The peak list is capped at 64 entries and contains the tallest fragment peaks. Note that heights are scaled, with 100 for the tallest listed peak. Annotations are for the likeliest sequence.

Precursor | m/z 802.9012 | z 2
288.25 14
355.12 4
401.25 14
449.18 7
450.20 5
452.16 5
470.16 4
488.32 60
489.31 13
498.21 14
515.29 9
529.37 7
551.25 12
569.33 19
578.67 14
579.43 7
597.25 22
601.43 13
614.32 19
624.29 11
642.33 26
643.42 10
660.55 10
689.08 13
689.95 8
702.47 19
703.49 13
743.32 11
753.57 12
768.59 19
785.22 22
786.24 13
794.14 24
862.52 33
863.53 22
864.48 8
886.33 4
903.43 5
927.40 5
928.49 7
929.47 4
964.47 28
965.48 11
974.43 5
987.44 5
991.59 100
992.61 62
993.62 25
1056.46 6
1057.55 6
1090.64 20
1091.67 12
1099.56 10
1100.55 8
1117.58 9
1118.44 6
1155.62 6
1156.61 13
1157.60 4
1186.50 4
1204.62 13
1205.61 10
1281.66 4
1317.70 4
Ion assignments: y2 +LR at 288.25; y4 +SI at 488.32; y5 +I at 601.43; y6 +T at 702.47; y7 +C[+57.0215] at 862.52; y8 +E at 991.59; y9 +V at 1090.64; y13^2 at 753.57; b5 at 515.29; b6 +V at 614.32; b7 +E at 743.32; b8 +C[+57.0215] at 903.43; b10 +TI at 1117.58; b12 +SI at 1317.70; b5-NH3 at 498.21; b6-NH3 at 597.25; b8-NH3 at 886.33; b9-NH3 at 987.44; b10-H2O at 1099.56; b11-H2O at 1186.50; b4 or y3 at 401.25; y10 or b11 at 1204.62; prec-H2O^2 at 794.14; y4+i at 489.31; y7+i at 863.53; y8+i at 992.61; y9+i at 1091.67; b10-H2O+i at 1100.55; b10+i at 1118.44
Call: VGS[+27.9949]ENVEC[+57.0215]TISILR
How sure: 0.55
Other candidates: [+27.9949]-VGSENVEC[+57.0215]TISILR, probability 0.20
Localization is not certain.
Observed mass: 1603.788 Da

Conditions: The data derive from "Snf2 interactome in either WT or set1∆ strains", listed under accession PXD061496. The sample originates from Saccharomyces cerevisiae. Recorded for this sample: material: Snf2-GFP affinity purification; extract: GFP nanobody pull-down, in-gel trypsin digest. The digest was prepared with trypsin. Which instrument? Orbitrap Fusion. The fragment scans are low resolution (about ±0.5 m/z).